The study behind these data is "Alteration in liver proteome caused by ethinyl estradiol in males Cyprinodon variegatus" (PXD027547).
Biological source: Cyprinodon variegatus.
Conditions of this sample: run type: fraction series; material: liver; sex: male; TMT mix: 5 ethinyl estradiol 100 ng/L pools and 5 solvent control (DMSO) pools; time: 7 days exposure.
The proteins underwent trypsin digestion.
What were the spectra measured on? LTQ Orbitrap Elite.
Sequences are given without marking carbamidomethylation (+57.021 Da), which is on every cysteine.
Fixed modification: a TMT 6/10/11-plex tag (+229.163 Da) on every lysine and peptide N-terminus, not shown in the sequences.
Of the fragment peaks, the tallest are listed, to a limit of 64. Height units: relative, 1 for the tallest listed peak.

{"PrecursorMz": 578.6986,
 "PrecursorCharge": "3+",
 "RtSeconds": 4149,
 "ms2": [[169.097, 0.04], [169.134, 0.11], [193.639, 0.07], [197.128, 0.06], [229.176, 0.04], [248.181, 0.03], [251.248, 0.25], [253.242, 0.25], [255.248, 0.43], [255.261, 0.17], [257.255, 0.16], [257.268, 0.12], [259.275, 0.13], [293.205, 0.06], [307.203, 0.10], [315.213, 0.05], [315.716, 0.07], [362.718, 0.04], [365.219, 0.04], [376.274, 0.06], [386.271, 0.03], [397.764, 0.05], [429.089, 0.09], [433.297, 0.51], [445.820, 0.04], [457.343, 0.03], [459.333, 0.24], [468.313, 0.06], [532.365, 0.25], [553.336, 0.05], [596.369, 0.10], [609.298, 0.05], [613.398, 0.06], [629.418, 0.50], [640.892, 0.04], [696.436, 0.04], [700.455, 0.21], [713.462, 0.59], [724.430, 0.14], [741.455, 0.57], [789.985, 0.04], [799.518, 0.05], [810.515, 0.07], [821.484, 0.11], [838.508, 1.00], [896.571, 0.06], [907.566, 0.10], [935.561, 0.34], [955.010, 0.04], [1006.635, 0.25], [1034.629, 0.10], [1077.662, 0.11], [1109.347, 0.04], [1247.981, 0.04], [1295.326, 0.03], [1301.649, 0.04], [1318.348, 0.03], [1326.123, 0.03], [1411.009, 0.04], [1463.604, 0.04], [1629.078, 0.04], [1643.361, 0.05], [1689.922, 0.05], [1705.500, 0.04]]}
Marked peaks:
- 376.274: y1 +K
- 433.297: y2 +G
- 532.365: y3 +V
- 629.418: y4 +P
- 315.213: y4++
- 700.455: y5 +A
- 799.518: y6 +V
- 896.571: y7 +P
- 386.271: b1 +R
- 193.639: b1++
- 613.398: b3 +VQ
- 307.203: b3++
- 741.455: b4 +Q
- 838.508: b5 +P
- 935.561: b6 +P
- 1034.629: b7 +V
- 553.336: b8++ +A
- 468.313: b2-NH3
- 596.369: b3-NH3
- 724.430: b4-NH3
- 362.718: b4-NH3++
- 821.484: b5-NH3
- 457.343: a2
- 713.462: a4
- 810.515: a5
- 907.566: a6
- 1006.635: a7
- 169.097: int AP
- 169.134: int PV-CO
- 197.128: int PV
- 365.219: int PPVA
Possible sequences:
* RVQQPPVAPVGK: 99%
Molecular formula: C73[13C]8H138N20[15N]2O19
Calculated mass: 1733.0718 Da
Matched intensity: 66%
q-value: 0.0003
Protein: LIM domain and actin-binding protein 1-like (A0A3Q2G8V0)
Location: 134-145
Organism: Cyprinodon variegatus